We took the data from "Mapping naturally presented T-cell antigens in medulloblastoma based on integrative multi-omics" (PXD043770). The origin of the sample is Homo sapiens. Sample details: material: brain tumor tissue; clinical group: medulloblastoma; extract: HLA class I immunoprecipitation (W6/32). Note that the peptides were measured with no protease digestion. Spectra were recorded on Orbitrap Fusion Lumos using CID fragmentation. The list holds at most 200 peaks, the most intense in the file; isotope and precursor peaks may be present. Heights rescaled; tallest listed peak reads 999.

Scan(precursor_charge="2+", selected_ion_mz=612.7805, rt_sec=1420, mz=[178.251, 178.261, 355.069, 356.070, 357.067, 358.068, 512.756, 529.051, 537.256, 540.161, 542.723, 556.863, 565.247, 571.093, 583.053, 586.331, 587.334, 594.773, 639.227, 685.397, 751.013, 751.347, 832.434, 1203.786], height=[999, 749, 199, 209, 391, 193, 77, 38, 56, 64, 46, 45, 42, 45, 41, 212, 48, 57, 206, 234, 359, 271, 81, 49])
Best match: GRTTGIVM[Oxidation]DSGD, 0.90
PTMs: oxidation on M8 | Precursor error: +1.0 ppm | Backbone bonds with an ion: 3 of 11 | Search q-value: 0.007 | Order not shown by the fragments: G1-I6, D9-D12
Fragment assignments: 537.256: b11-H2O++, 540.161: y5, 586.331: b6, 587.334: b6 13C, 639.227: y6, 685.397: b7, 832.434: b8